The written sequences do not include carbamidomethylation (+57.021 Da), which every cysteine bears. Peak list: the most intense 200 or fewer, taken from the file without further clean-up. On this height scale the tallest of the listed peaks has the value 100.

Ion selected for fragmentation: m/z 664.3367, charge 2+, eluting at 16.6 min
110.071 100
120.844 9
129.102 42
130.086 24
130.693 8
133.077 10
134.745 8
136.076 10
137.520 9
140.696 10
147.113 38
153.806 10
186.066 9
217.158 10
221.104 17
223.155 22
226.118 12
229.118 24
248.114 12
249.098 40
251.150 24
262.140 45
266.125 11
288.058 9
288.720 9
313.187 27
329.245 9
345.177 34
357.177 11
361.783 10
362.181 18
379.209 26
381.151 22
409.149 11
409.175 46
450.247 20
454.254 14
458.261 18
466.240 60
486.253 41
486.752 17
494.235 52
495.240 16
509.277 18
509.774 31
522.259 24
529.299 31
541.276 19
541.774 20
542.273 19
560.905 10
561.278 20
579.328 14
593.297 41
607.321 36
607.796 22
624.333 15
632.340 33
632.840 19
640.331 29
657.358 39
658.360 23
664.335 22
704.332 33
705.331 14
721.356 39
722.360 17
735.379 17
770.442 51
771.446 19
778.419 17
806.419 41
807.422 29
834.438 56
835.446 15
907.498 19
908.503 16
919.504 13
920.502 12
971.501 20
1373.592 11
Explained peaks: y1 at 147.113; y2 at 262.140; y3 at 409.175; y4 at 522.259; y5 at 593.297; y6 at 721.356; y7 at 834.438; y8 at 971.501; y8++ at 486.253; y10++ at 607.796; b2 at 229.118; b3 at 357.177; b4 at 494.235; b5 at 607.321; b6 at 735.379; b7 at 806.419; b8 at 919.504; y1-H2O at 129.102; y1-NH3 at 130.086; y3-CH4SO at 345.177; y4-CH4SO at 458.261; y5-CH4SO at 529.299; y6-CH4SO at 657.358; y6-NH3 at 704.332; y7-CH4SO at 770.442; y8-CH4SO at 907.498; y8-CH4SO++ at 454.254; y9-H2O++ at 541.276; y9-NH3++ at 541.774; a4 at 466.240; a5 at 579.328; a7 at 778.419; p-CH4SO++ at 632.340; p++ at 664.335; int HI-CO at 223.155; int HI at 251.150; int QH at 266.125; int IQA at 313.187; int QHI at 379.209; int DQH at 381.151; int HIQA at 450.247; imm. H at 110.071; y8++ isotope at 486.752; b4 isotope at 495.240; y9-NH3++ isotope at 542.273; p-CH4SO++ isotope at 632.840; y6-CH4SO isotope at 658.360; y6-NH3 isotope at 705.331; y6 isotope at 722.360; y7-CH4SO isotope at 771.446; b7 isotope at 807.422; y7 isotope at 835.446; y8-CH4SO isotope at 908.503; b8 isotope at 920.502
Sequences that fit: {"IDQHIQALM[+15.9949]DK": 0.99}
Mods: oxidation on M9 | Precursor error: -1.0 ppm | Matched intensity: 80% | Backbone bonds with an ion: 10 of 10

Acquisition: The enzyme used for digestion was trypsin. Mass spectrometer used: Q Exactive.